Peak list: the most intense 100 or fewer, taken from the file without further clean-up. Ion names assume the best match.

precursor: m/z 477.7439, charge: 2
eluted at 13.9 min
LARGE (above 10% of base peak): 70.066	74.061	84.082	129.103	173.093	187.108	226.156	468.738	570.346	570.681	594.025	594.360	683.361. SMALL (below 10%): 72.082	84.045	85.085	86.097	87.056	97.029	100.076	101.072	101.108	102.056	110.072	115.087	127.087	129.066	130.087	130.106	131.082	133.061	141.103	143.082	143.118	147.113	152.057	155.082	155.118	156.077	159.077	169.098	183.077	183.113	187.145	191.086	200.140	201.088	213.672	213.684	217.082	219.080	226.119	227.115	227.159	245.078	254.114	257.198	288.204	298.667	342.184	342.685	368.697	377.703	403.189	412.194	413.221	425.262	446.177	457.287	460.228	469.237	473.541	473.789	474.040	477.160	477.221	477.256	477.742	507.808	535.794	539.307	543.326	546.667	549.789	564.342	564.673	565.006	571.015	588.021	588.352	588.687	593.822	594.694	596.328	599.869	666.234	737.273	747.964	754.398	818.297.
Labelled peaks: imm E-H2O (84.05), imm L/I (86.10), imm N (87.06), a1 (102.06), imm H (110.07), a2 (173.09), b2-H2O (183.08), b2 (201.09), b3-H2O (254.11), y2 (288.20), y5^2+ (298.67), y6^2+ (342.18), y6^2+ isotope (342.69), y7-H2O^2+ (368.70), y7^2+ (377.70), b8-H2O^2+ (403.19), b8^2+ (412.19), y8^2+ (413.22), y3 (425.26), parent-H2O^2+ (468.74), parent-H2O^2+ isotope (469.24), parent^2+ (477.74), y4 (539.31), y5 (596.33), y6 (683.36), y7 (754.40)
Shortlist:
- EAASGNHRL - 99%
Mods: none; Chemical formula: C38H63N15O14; Theoretical neutral mass: 953.4679 Da; Bond coverage: 8 of 8; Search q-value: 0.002; Residues the ladder does not order: none

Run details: The sample material stems from Homo sapiens. Recorded for this sample: strain: HAP1; material: cultured cells; extract: HLA class I immunopeptides (W6/32 immunoprecipitation). Undigested sample; no protease applied. Setup: Q Exactive HF, HCD.